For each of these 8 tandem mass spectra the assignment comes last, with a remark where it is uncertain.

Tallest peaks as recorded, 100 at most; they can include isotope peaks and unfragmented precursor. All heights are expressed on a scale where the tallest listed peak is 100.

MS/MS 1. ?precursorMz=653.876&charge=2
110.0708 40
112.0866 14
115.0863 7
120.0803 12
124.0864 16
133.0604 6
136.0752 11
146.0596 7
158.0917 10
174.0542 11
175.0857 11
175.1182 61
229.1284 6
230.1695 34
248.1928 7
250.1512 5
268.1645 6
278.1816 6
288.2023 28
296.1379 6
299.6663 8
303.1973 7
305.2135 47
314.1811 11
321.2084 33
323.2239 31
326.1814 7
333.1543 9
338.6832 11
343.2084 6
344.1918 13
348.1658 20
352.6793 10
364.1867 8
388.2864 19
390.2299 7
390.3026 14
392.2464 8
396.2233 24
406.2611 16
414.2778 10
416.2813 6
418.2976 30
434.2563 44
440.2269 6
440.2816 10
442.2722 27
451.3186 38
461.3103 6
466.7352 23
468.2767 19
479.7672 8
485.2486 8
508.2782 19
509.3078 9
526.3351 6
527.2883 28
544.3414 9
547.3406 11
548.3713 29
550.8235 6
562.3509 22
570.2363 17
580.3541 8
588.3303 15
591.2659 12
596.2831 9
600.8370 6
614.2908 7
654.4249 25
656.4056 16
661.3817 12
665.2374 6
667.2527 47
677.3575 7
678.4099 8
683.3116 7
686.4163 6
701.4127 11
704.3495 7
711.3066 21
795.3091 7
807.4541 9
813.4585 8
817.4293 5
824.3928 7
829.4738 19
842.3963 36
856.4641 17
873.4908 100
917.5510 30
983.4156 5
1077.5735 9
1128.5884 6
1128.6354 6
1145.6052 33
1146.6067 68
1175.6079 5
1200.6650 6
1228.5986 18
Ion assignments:
175.1182,y1
873.4908,y7
434.2563,b1
588.3303,b3
701.4127,b4
829.4738,b5
158.0917,y1-NH3
348.1658,y2-NH3
856.4641,y7-NH3
406.2611,a1
112.0866,immonium R-NH3
305.2135,intact tag
Possible identities:
1. [+304.2071]-EPGLQIW[+3.9949]R 90%
Chemical formula: C53[13C]7H96N14[15N]2O16; Calculated monoisotopic mass: 1305.7366 Da; Explained intensity: 23%; Backbone bonds with an ion: 5 of 7; Precursor neutral mass: 1305.737 Da

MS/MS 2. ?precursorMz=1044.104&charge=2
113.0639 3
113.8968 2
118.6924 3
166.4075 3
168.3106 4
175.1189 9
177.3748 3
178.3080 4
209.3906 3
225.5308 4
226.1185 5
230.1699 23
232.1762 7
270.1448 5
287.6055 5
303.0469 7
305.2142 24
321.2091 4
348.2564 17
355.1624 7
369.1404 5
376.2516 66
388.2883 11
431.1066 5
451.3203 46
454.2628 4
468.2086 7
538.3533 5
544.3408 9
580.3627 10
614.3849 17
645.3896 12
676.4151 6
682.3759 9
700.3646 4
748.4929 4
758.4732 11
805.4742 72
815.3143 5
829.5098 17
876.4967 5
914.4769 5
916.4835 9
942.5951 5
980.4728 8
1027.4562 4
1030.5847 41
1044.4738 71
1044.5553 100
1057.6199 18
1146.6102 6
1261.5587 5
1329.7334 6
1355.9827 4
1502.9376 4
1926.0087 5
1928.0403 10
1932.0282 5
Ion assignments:
451.3203,y1
580.3627,y2
805.4742,y4
1030.5847,y6
1329.7334,y9
376.2516,b1
544.3408,b3
645.3896,b4
758.4732,b5
829.5098,b6
942.5951,b7
1057.6199,b8
348.2564,a1
226.1185,int PQ
270.1448,int PAT
355.1624,int PQE
454.2628,int PATLA
305.2142,intact tag
Possible identities:
1. [+304.2071]-APATLALDPQPQEK[+304.2071] 99%
Chemical formula: C81[13C]14H157N19[15N]4O28; Calculated monoisotopic mass: 2086.1920 Da; Explained intensity: 48%; Backbone bonds with an ion: 10 of 13; Precursor neutral mass: 2086.193 Da

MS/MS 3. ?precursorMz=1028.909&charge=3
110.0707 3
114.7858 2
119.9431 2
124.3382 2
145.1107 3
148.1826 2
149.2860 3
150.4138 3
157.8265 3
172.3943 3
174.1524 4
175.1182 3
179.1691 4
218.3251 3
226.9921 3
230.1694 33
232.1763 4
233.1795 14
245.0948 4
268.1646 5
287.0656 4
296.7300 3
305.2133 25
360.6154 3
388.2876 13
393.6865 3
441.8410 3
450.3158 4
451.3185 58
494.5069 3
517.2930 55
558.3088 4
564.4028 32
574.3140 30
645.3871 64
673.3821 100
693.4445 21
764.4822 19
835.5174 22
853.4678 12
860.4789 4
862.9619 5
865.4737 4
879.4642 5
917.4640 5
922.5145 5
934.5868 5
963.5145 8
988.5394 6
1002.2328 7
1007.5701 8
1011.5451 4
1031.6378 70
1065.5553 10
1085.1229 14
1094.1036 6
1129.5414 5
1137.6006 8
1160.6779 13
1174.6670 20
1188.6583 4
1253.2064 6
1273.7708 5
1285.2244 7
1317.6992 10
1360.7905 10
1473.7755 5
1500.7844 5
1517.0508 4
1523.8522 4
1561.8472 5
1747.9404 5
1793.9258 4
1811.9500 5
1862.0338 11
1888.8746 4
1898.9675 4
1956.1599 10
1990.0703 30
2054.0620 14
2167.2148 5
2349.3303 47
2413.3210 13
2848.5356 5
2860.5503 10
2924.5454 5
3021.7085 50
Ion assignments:
451.3185,y1
564.4028,y2
693.4445,y3
764.4822,y4
835.5174,y5
934.5868,y6
1031.6378,y7
1160.6779,y8
1273.7708,y9
1360.7905,y10
1523.8522,y11
1956.1599,y12
517.2930,b2
574.3140,b3
673.3821,b4
917.4640,b6
1129.5414,b8
1561.8472,b9
862.9619,b10^2
1811.9500,b11
2054.0620,b13
1317.6992,b19^2
853.4678,b6-CH4SO
1065.5553,b8-CH4SO
1747.9404,b11-CH4SO
1793.9258,b11-H2O
1990.0703,b13-CH4SO
645.3871,a4
1007.5701,precursor-CH4SO^3
245.0948,int PM[+15.9949]
268.1646,int PVA
305.2133,intact tag
Possible identities:
1. [+304.2071]-PDGVPM[+15.9949]PDK[+304.2071]YSLEPVAAELK[+304.2071] 80%
2. [+304.2071]-PDGVP[+15.9949]MPDK[+304.2071]YSLEPVAAELK[+304.2071] 15%
The site of the modification is ambiguous.
Precursor neutral mass: 3083.705 Da

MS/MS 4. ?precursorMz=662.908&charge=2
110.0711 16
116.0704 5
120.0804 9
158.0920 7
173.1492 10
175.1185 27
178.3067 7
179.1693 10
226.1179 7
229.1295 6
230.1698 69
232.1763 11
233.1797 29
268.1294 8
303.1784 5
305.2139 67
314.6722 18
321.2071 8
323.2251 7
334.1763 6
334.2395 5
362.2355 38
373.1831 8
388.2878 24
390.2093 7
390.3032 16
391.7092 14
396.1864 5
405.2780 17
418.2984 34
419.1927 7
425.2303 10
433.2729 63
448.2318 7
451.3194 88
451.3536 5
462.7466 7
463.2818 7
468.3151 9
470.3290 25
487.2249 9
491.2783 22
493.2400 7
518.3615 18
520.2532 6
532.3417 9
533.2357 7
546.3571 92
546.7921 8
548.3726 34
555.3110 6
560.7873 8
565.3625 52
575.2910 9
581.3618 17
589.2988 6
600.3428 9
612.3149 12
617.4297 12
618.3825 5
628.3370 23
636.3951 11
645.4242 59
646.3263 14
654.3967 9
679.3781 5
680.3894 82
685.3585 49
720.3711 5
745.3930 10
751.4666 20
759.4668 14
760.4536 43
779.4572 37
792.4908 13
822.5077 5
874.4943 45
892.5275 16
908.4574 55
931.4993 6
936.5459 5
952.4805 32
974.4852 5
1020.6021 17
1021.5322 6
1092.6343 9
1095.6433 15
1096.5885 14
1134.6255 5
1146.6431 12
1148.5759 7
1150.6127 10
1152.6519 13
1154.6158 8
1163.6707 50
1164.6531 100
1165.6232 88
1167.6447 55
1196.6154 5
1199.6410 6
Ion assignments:
451.3194,y1
565.3625,y2
680.3894,y3
779.4572,y4
362.2355,b1
433.2729,b2
546.3571,b3
645.4242,b4
760.4536,b5
874.4943,b6
334.2395,a1
405.2780,a2
518.3615,a3
617.4297,a4
654.3967,precursor-NH3^2
305.2139,intact tag
Possible identities:
1. [+304.2071]-GALVN[+0.9840]NK[+304.2071] 95%
Chemical formula: C46[13C]14H103N11[15N]4O17; Calculated monoisotopic mass: 1323.8007 Da; Explained intensity: 35%; Backbone bonds with an ion: 6 of 6; Precursor neutral mass: 1323.801 Da

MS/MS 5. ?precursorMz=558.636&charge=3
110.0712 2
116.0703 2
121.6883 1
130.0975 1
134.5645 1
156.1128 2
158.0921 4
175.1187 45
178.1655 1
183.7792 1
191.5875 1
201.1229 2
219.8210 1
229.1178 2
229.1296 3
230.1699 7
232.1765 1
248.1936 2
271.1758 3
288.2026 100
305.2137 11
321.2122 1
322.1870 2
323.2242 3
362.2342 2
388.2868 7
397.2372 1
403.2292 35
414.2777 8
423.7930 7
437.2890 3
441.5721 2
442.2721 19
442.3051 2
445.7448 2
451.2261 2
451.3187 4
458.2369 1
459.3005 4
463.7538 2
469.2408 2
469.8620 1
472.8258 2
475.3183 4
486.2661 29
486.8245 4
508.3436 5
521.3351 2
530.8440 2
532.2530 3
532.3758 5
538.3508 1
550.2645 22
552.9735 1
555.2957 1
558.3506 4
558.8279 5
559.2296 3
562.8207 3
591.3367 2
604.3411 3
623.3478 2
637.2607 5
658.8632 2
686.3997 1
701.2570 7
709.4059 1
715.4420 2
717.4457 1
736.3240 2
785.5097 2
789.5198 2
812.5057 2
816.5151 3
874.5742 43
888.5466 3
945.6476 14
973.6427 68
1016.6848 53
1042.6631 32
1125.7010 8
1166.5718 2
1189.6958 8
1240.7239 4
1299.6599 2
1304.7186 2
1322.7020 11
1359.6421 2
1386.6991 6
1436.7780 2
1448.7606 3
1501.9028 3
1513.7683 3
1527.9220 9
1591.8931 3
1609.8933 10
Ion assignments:
175.1187,y1
288.2026,y2
403.2292,y3
550.2645,y4
701.2570,y5
442.2721,b1
874.5742,b2
973.6427,b3
562.8207,b4^2
1386.6991,b6
158.0921,y1-NH3
271.1758,y2-NH3
486.2661,y4-CH4SO
532.2530,y4-H2O
637.2607,y5-CH4SO
736.3240,y6-CH4SO
1322.7020,b6-CH4SO
414.2777,a1
945.6476,a3
201.1229,int DL-CO
229.1178,int DL
532.3758,int K[+304.2071]V
110.0712,immonium H
305.2137,intact tag
Possible identities:
1. [+304.2071]-HK[+304.2071]VC[+47.9847]M[+15.9949]DLR 40%
2. another sequence or form 60%
Precursor neutral mass: 1672.886 Da

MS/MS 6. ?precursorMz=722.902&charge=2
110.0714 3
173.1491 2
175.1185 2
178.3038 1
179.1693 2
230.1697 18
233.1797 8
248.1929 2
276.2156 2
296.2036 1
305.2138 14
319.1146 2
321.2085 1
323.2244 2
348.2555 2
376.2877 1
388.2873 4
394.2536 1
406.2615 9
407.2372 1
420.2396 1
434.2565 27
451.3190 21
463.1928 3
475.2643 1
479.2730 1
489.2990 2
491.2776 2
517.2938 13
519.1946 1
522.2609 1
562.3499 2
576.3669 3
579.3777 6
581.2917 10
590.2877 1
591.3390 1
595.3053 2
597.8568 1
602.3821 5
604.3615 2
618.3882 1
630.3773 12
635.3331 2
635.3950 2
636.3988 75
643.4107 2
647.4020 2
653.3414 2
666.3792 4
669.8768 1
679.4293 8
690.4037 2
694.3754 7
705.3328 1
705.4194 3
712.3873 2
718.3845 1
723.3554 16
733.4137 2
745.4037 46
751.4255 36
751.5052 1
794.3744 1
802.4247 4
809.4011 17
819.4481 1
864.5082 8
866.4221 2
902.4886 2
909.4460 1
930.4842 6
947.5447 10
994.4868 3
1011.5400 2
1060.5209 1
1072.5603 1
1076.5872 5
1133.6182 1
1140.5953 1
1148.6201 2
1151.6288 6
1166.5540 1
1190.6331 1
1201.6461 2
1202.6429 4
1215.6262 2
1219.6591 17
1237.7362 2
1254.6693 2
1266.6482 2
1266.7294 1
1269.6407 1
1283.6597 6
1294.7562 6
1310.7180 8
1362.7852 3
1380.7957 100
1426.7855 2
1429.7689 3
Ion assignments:
451.3190,y1
579.3777,y2
636.3988,y3
751.4255,y4
864.5082,y5
1011.5400,y6
434.2565,b1
581.2917,b2
694.3754,b3
809.4011,b4
866.4221,b5
994.4868,b6
562.3499,y2-NH3
618.3882,y3-H2O
733.4137,y4-H2O
947.5447,y6-CH4SO
517.2938,b2-CH4SO
630.3773,b3-CH4SO
745.4037,b4-CH4SO
802.4247,b5-CH4SO
930.4842,b6-CH4SO
406.2615,a1
666.3792,a3
305.2138,intact tag
Possible identities:
1. [+304.2071]-EM[+15.9949]LN[+0.9840]GQK[+304.2071] 99%
Chemical formula: C49[13C]14H107N11[15N]4O20S; Calculated monoisotopic mass: 1443.7889 Da; Explained intensity: 51%; Backbone bonds with an ion: 6 of 6; Precursor neutral mass: 1443.789 Da

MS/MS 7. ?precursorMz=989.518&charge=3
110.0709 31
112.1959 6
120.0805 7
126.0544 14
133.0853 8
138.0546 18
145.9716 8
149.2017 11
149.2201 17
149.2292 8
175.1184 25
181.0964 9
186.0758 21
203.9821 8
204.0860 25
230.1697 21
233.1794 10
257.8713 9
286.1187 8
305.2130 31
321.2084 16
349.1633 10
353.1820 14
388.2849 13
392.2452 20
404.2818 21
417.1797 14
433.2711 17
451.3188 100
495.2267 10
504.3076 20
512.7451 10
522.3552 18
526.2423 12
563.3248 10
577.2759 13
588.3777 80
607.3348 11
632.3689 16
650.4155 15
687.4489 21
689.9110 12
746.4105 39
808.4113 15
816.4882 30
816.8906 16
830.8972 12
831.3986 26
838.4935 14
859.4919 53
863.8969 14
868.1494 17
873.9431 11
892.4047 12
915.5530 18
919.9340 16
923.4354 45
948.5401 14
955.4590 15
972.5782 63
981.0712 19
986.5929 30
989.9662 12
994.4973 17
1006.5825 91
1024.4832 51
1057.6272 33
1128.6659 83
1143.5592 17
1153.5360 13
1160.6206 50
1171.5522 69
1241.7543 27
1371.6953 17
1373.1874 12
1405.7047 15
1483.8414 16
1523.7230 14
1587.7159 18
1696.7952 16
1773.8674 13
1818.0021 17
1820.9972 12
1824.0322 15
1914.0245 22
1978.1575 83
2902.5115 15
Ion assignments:
451.3188,y1
588.3777,y2
687.4489,y3
816.4882,y4
915.5530,y5
986.5929,y6
1057.6272,y7
1128.6659,y8
1241.7543,y9
689.9110,y10^2
392.2452,b1
607.3348,b3
808.4113,b5
923.4354,b6
1024.4832,b7
1171.5522,b8
1587.7159,b12
1153.5360,b8-H2O
1523.7230,b12-CH4SO
1773.8674,b14-CH4SO
1143.5592,a8
417.1797,int PTAM[+15.9949]
110.0709,immonium H
120.0805,immonium F
305.2130,intact tag
Possible identities:
1. [+304.2071]-SQSSNDTFPTAM[+15.9949]HIAAAVEVHK[+304.2071] at M+1 75%
2. [+304.2071]-SQSSNDTFP[+15.9949]TAMHIAAAVEVHK[+304.2071] at M+1 25%
The site of the modification is ambiguous.
Precursor neutral mass: 2965.532 Da (M+1 peak)

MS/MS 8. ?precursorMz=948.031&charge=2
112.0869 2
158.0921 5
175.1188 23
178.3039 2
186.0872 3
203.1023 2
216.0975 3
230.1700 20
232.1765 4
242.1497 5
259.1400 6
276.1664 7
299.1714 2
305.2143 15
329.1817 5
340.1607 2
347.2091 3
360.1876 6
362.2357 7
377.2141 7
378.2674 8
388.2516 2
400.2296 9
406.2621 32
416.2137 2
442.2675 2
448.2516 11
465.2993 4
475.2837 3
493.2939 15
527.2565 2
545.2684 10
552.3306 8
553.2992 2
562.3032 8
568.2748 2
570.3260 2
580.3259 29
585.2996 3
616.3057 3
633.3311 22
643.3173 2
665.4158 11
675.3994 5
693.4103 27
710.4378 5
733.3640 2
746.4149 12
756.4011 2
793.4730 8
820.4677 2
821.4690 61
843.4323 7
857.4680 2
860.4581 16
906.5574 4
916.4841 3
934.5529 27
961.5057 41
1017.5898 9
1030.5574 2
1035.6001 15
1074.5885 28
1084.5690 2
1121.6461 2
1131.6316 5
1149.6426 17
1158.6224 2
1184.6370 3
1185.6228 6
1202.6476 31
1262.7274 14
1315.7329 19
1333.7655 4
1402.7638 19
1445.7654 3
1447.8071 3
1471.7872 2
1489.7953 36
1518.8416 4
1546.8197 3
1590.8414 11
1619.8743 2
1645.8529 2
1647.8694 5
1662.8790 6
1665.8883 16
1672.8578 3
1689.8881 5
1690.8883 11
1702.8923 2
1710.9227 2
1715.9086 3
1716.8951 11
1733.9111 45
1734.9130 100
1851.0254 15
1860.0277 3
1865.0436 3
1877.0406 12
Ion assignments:
175.1188,y1
276.1664,y2
377.2141,y3
448.2516,y4
633.3311,y6
746.4149,y7
860.4581,y8
961.5057,y9
1074.5885,y10
1202.6476,y11
1315.7329,y12
1402.7638,y13
1489.7953,y14
406.2621,b1
493.2939,b2
580.3259,b3
693.4103,b4
821.4690,b5
934.5529,b6
1035.6001,b7
1149.6426,b8
1262.7274,b9
1333.7655,b10
1447.8071,b11
1518.8416,b12
158.0921,y1-NH3
259.1400,y2-NH3
360.1876,y3-NH3
545.2684,y5-NH3
616.3057,y6-NH3
843.4323,y8-NH3
1184.6370,y11-H2O
1185.6228,y11-NH3
1471.7872,y14-H2O
475.2837,b2-H2O
675.3994,b4-H2O
1017.5898,b7-H2O
1131.6316,b8-H2O
378.2674,a1
465.2993,a2
552.3306,a3
665.4158,a4
793.4730,a5
906.5574,a6
1121.6461,a8
186.0872,int AN
203.1023,int TT
216.0975,int TN
242.1497,int LQ
299.1714,int NIA
329.1817,int SLQ
416.2137,int SSLQ
442.2675,int SLQI
112.0869,immonium R-NH3
305.2143,intact tag
Possible identities:
1. [+304.2071]-TSSLQITNIANATTR 99%
Chemical formula: C73[13C]7H140N22[15N]2O28; Calculated monoisotopic mass: 1894.0444 Da; Explained intensity: 65%; Backbone bonds with an ion: 14 of 14; Precursor neutral mass: 1894.047 Da

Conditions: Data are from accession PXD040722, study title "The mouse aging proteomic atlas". The sample material stems from Mus musculus. The enzyme used for digestion was trypsin. Mass spectrometer: Orbitrap Fusion Lumos.